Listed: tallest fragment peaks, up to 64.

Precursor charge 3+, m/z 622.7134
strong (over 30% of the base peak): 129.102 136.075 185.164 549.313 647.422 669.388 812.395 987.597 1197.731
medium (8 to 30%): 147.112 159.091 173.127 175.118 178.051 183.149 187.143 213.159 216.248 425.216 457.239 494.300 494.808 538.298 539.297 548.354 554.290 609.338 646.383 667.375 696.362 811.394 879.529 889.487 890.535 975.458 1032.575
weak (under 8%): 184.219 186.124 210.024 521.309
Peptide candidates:
  LVDGKGVPIPN(deam)KVIFIR - 0.85
  other - 0.15
Modifications: deamidation on N11 | Calculated monoisotopic mass: 1865.1139 Da | Share of listed intensity explained: 43% | Bonds covered: 7 of 16 | Measured neutral mass: 1865.118 Da | Residues whose order the peaks leave open: L1-V2, D3-V7, P8-I9, N11-K12, I14-I16
Identified fragments:
175.118	y1
185.164	a2
186.124	internal GK
213.159	b2
494.300	y8++
548.354	y4
647.422	y5
669.388	b7
879.529	b9
890.535	y7
987.597	y8
1197.731	y10

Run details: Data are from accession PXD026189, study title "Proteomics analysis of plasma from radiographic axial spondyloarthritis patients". In terms of species, the sample is from Homo sapiens. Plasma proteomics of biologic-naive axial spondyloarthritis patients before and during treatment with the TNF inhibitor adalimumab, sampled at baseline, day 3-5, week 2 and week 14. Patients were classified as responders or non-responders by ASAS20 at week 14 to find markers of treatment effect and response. Peptides were produced with trypsin as the protease. Analysis was carried out on Q Exactive HF.